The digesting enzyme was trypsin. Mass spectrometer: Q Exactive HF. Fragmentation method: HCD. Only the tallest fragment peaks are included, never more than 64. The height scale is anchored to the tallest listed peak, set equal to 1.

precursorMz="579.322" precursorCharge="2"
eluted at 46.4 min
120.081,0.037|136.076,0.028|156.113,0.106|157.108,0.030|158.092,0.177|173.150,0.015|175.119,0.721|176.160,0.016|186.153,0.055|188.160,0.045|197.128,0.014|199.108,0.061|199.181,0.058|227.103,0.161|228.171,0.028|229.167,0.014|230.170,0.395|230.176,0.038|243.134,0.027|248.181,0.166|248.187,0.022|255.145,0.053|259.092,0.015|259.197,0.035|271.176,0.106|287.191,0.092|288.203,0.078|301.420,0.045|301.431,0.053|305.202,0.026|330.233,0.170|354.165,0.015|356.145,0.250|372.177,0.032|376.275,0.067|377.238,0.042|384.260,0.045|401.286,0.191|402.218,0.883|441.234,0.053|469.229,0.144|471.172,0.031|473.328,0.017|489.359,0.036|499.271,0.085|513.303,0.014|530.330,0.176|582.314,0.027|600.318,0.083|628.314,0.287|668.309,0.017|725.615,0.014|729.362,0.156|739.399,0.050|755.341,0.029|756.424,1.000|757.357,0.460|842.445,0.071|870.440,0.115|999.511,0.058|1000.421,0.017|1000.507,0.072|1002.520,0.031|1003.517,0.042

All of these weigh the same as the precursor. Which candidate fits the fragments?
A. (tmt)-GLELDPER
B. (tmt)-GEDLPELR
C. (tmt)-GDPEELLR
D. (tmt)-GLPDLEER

C
b and y ions matched to peaks: 2 for A, 4 for B, 11 for C and 2 for D.

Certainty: 99%
Annotation: 157.108 y1-H2O; 158.092 y1-NH3; 175.119 y1; 199.108 int PE-CO; 227.103 int PE; 230.170 whole tag; 243.134 int EL; 259.092 int EE; 259.197 a1; 271.176 y2-NH3; 287.191 b1; 288.203 y2; 354.165 int EEL-H2O; 356.145 int PEE; 372.177 int EEL; 384.260 y3-NH3; 401.286 y3; 402.218 b2; 469.229 int PEEL; 471.172 int DPEE; 499.271 b3; 513.303 y4-NH3; 530.330 y4; 582.314 int PEELL; 600.318 a4; 628.314 b4; 729.362 a5; 739.399 y6-NH3; 756.424 y6; 757.357 b5; 842.445 a6; 870.440 b6